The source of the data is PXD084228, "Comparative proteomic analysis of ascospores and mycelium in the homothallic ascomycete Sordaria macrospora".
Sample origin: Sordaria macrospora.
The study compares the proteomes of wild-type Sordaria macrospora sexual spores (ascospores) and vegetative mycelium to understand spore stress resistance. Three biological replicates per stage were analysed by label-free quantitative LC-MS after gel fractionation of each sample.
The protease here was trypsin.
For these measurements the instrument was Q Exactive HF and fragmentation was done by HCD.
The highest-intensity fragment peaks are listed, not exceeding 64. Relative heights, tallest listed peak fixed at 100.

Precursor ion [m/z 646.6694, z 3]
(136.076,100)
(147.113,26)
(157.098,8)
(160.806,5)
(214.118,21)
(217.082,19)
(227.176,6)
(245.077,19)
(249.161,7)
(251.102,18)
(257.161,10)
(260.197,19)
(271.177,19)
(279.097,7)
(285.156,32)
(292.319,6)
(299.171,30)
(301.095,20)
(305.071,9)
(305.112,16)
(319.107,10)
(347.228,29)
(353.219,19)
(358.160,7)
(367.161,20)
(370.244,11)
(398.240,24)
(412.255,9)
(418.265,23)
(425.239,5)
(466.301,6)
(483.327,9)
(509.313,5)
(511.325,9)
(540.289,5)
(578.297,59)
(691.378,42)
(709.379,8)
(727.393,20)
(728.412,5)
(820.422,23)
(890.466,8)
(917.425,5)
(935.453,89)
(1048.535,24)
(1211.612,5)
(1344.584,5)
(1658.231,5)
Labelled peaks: y1 at 147.113, y2 at 260.197, y3 at 347.228, y4 at 418.265, y5 at 578.297, y6 at 691.378, y7 at 820.422, y8 at 935.453, y9 at 1048.535, y10 at 1211.612, b2 at 157.098, b3 at 214.118, b4 at 285.156, b5 at 398.240, b6 at 511.325, b8 at 727.393, b9 at 890.466, b8-H2O at 709.379, a4 at 257.161, a5 at 370.244, a6 at 483.327, int(TD) at 217.082, int(IL) at 227.176, int(DE) at 245.077, int(DY-CO) at 251.102, int(DY) at 279.097, int(GGAI) at 299.171, int(C[Carbamidomethyl]AS-H2O) at 301.095, int(C[Carbamidomethyl]AS) at 319.107, int(LDE) at 358.160, immonium Y at 136.076
Putative peptide: VGGAILTDYLDELC[Carbamidomethyl]ASLK
Assignment confidence: confident
Formula: C85H140N20O29S | Error: +2.5 ppm | Backbone bonds with an ion: 15 of 17 | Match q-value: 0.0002 | Protein match: N-acetyltransferase domain-containing protein (SMACR_01258, A0A8S8ZUM6)